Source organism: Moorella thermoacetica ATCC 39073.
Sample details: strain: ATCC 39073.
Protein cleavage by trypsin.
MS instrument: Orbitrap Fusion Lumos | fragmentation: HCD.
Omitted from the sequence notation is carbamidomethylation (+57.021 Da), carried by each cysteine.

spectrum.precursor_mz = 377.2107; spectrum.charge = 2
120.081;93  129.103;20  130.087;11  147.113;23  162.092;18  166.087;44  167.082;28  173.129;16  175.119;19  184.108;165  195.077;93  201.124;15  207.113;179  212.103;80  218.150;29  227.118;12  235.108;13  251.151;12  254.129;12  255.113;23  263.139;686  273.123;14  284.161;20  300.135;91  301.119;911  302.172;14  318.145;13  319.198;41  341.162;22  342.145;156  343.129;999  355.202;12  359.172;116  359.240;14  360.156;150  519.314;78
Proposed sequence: SFSLTAK
How sure: 0.90
PTMs: none | Chemical formula: C34H56N8O11 | Calculated monoisotopic mass: 752.4069 Da | Precursor error: -0.0 ppm | Explained intensity: 12% | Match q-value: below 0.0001 | Residues whose order the peaks leave open: S1-F2, S3-L4
Peak identities: 120.081 is imm. F | 129.103 is y1-H2O | 130.087 is y1-NH3 | 147.113 is y1 | 201.124 is y2-NH3 | 207.113 is a2 | 218.150 is y2 | 235.108 is b2 | 302.172 is y3-NH3 | 319.198 is y3 | 519.314 is y5